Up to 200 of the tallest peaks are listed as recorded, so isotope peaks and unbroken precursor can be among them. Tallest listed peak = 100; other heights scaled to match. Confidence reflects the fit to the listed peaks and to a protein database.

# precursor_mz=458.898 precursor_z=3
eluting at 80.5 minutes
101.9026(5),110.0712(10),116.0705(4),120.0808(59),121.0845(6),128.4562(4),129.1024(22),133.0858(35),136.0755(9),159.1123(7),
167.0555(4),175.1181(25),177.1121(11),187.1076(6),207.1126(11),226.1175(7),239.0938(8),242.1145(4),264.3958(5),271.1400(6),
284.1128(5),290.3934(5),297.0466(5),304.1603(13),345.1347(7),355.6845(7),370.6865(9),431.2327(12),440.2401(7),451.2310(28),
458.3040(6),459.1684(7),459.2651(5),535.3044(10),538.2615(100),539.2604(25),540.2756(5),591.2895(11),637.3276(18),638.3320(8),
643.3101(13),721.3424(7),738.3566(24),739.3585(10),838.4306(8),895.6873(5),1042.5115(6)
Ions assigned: 175.1181 y1 +R | 304.1603 y2 +E | 451.2310 y3 +F | 226.1175 y3^2 | 538.2615 y4 +S | 637.3276 y5 +V | 591.2895 b5 | 738.3566 b6 +F | 159.1123 int VS-28 | 187.1076 int VS | 120.0808 Imm-F | 121.0845 Imm-F iso1 | 539.2604 y4 iso1 | 638.3320 y5 iso1 | 739.3585 b6 iso1
Best match: SK[+114.0429]GFGFVSFER [99%]
Molecular formula: C63H91N17O18 | Theoretical neutral mass: 1373.6728 Da | Share of listed intensity explained: 56% | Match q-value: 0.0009 | Measured neutral mass: 1373.672 Da | Residues whose order the peaks leave open: S1-G5

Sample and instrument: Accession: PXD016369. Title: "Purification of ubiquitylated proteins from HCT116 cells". The sample originates from Homo sapiens. Conditions of this sample: strain: HCT116; material: cells; health: colon carcinoma; treatment: untreated; dose: 0 M; time: 0 min; extract: di-Gly peptide enrichment of TUBE-captured ubiquitylated proteins. Cleaved with trypsin. Source instrument: Q Exactive.